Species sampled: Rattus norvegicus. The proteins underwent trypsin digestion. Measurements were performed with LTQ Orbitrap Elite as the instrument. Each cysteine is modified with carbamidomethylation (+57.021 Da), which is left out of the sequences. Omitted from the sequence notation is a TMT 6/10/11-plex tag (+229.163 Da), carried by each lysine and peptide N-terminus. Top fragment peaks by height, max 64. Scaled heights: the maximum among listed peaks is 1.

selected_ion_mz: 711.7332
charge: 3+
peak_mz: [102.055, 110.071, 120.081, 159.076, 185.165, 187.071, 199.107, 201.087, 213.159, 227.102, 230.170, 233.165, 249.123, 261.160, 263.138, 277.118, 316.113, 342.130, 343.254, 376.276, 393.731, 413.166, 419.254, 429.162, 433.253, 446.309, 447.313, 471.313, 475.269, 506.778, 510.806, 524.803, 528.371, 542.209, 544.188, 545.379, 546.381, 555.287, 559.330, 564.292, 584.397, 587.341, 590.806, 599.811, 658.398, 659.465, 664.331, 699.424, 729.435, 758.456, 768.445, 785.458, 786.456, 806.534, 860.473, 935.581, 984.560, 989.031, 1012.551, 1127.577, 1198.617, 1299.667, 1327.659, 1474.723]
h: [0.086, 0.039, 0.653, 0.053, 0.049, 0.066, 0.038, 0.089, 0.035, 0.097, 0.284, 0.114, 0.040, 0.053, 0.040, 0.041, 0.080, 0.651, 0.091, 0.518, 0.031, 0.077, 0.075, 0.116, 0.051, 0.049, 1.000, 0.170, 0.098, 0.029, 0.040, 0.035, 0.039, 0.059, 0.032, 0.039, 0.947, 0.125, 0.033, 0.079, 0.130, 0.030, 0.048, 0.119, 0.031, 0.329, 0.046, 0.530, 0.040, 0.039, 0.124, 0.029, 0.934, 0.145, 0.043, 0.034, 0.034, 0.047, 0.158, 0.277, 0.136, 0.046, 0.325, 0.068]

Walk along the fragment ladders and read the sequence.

The neutral mass calculated from the precursor m/z 711.7332 and charge 3+ is 2132.178 Da.

y series, C-terminal end first, starting from the mass of water plus a proton (19.018):
y1 376.276: +357.258 = K(+229.16)
y2 447.313: +71.037 = A
y3 546.381: +99.068 = V
y4 659.465: +113.084 = L/I
y5 806.534: +147.069 = F
y6 935.581: +129.047 = E
Subtract the last y ion from the whole peptide (MH+): 1197.60 = residues not identified by this step

b series, read from the N-terminus, beginning at a proton (1.007):
b1 343.254: +342.247 = L/I with the terminal +229.16
b2 471.313: +128.059 = Q
b3 584.397: +113.084 = L/I
b4 699.424: +115.027 = D
b5 786.456: +87.032 = S
b7 1012.551: +226.095 = perhaps E + P (order unknown)
b8 1127.577: +115.026 = D
b9 1198.617: +71.040 = A
b10 1327.659: +129.042 = E
b11 1474.723: +147.064 = F

Result: LQLDS[gap 226.095]DAEFLVAK, incomplete where a mass is shown. Mass does not tell L from I, so L stands for either.

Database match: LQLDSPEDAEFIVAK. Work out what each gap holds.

226.095 = PE (calculated 226.095)
Calculated mass 2132.177 Da; observed 2132.178 Da.

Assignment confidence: secure, 99%
Fragment ions: 376.276 [y1 +K]; 447.313 [y2 +A]; 546.381 [y3 +V]; 659.465 [y4 +I]; 806.534 [y5 +F]; 935.581 [y6 +E]; 343.254 [b1 +L]; 471.313 [b2 +Q]; 584.397 [b3 +L]; 699.424 [b4 +D]; 786.456 [b5 +S]; 1012.551 [b7 +PE]; 1127.577 [b8 +D]; 1198.617 [b9 +A]; 1327.659 [b10 +E]; 1474.723 [b11 +F]; 528.371 [y3-18]; 768.445 [b5-18]; 758.456 [a5]; 984.560 [a7]; 1299.667 [a10]; 159.076 [internal DA-28]; 185.165 [internal IV-28]; 187.071 [internal DA]; 199.107 [internal PE-28]; 201.087 [internal AE]; 213.159 [internal IV]; 227.102 [internal PE]; 233.165 [internal FI-28]; 249.123 [internal EF-28]; 261.160 [internal FI]; 277.118 [internal EF]; 316.113 [internal EDA]; 342.130 [internal PED]; 413.166 [internal PEDA]; 429.162 [internal DSPE]; 542.209 [internal PEDAE]; 102.055 [imm E]; 120.081 [imm F]; 230.170 [tag ion]